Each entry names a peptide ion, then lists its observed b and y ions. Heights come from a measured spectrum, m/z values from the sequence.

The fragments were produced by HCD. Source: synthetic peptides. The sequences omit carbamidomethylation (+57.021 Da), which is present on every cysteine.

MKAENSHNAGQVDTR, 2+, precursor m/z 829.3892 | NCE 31
175.119 6 y1
260.143 5 b2
276.167 100 y2
391.194 11 y3
664.303 6 y12(2+)
675.342 15 y6
699.821 31 y13(2+)
746.379 18 y7
763.869 5 y14(2+)
798.356 15 b7
860.422 23 y8
912.399 7 b8
983.436 4 b9
997.481 23 y9
1084.513 14 y10
1198.556 10 y11
1327.599 4 y12
1382.612 30 b13

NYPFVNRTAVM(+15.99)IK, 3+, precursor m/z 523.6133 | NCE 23
147.113 1 y1
278.114 9 b2
375.166 1 b3
474.768 1 y8(2+)
597.837 7 y10(2+)
646.363 100 y11(2+)
655.322 1 b11(2+)
727.895 1 y12(2+)

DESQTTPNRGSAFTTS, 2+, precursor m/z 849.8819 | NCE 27
106.050 1 y1
207.098 38 y2
245.077 31 b2
308.145 20 y3
332.109 9 b3
455.214 8 y4
460.167 11 b4
519.254 1 y10(2+)
526.251 2 y5
561.215 21 b5
569.778 1 y11(2+)
587.260 3 b11(2+)
613.283 1 y6
620.302 1 y12(2+)
622.779 10 b12(2+)
662.263 12 b6
670.304 3 y7
684.331 3 y13(2+)
696.313 12 b13(2+)
727.847 3 y14(2+)
746.837 13 b14(2+)
797.361 5 b15(2+)
826.405 4 y8
940.448 2 y9
1029.460 8 b9
1037.501 100 y10
1086.481 4 b10
1138.549 30 y11
1173.513 11 b11
1239.596 21 y12
1244.550 26 b12
1367.655 1 y13
1391.619 20 b13
1454.687 1 y14
1492.666 4 b14

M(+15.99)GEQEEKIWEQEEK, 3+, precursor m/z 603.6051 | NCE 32
147.113 22 y1
205.064 21 b2
267.132 1 y4(2+)
276.155 29 y2
331.653 1 y5(2+)
334.107 19 b3
405.198 9 y3
424.693 6 y6(2+)
462.165 5 b4
481.235 4 y7(2+)
533.257 26 y4
545.282 11 y8(2+)
591.208 7 b5
609.804 11 y9(2+)
638.779 1 b10(2+)
662.299 51 y5
674.325 9 y10(2+)
702.809 1 b11(2+)
720.250 8 b6
738.354 14 y11(2+)
767.330 2 b12(2+)
802.876 7 y12(2+)
831.386 30 y13(2+)
848.378 100 y6
961.463 36 y7
1089.557 6 y8
1218.600 3 y9
1276.551 1 b10
1347.643 2 y10

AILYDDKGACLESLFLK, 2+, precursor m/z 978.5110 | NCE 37
147.113 36 y1
185.128 100 b2
260.197 33 y2
298.213 37 b3
407.265 24 y3
520.349 7 y4
607.381 18 y5
633.350 5 y11(2+)
736.424 8 y6
849.508 3 y7
876.446 5 b8
947.483 7 b9
1009.539 6 y8
1080.576 2 y9
1107.514 9 b10
1137.597 20 y10
1265.692 6 y11
1380.719 8 y12
1495.746 3 y13

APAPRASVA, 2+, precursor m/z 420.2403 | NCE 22
169.097 22 b2
189.123 2 y2
240.134 14 b3
276.155 1 y3
282.666 1 b6(2+)
300.677 1 y6(2+)
326.182 2 b7(2+)
336.195 4 y7(2+)
337.187 1 b4
375.716 19 b8(2+)
384.722 100 y8(2+)
493.288 1 b5
503.294 1 y5
564.325 1 b6
600.346 40 y6
651.357 7 b7
671.383 40 y7
750.426 11 b8
768.436 8 y8

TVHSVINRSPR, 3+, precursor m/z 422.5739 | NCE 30
175.119 3 y1
201.123 5 b2
272.172 3 y2
315.178 1 y5(2+)
338.182 5 b3
359.204 3 y3
371.720 2 y6(2+)
421.254 9 y7(2+)
425.214 1 b4
464.770 79 y8(2+)
533.299 100 y9(2+)
582.833 4 y10(2+)
928.532 1 y8

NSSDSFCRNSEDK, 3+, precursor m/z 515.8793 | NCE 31
147.113 27 y1
202.082 20 b2
262.140 36 y2
454.698 20 y7(2+)
478.214 16 y4
528.232 23 y8(2+)
571.748 76 y9(2+)
629.262 78 y10(2+)
672.778 100 y11(2+)
716.294 80 y12(2+)

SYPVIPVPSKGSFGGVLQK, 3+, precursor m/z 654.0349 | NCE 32
147.113 10 y1
251.103 7 b2
275.171 4 y2
348.155 4 b3
388.255 4 y3
447.224 3 b4
510.795 4 y10(2+)
554.311 4 y11(2+)
560.308 3 b5
601.367 3 y6
602.838 100 y12(2+)
652.372 9 y13(2+)
700.898 52 y14(2+)
748.435 4 y7
757.440 31 y15(2+)
806.975 3 y16(2+)
835.467 2 y8
843.467 2 b17(2+)
855.501 12 y17(2+)
892.489 16 y9
1107.616 2 y11
1204.668 34 y12
1400.790 11 y14

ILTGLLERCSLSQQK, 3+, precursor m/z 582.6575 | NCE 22
147.113 1 y1
227.175 15 b2
275.171 1 y2
328.223 2 b3
385.245 1 b4
490.262 1 y4
498.329 1 b5
503.759 1 y8(2+)
568.280 3 y9(2+)
572.313 1 b10(2+)
603.346 1 y5
624.822 7 y10(2+)
681.364 2 y11(2+)
690.378 1 y6
709.875 13 y12(2+)
760.398 100 y13(2+)
816.941 15 y14(2+)

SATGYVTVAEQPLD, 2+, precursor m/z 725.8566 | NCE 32
134.045 5 y1
159.076 9 b2
247.129 18 y2
317.146 4 b4
344.182 100 y3
472.240 8 y4
480.209 12 b5
579.277 8 b6
672.320 4 y6
680.325 8 b7
779.393 6 b8
979.473 4 b10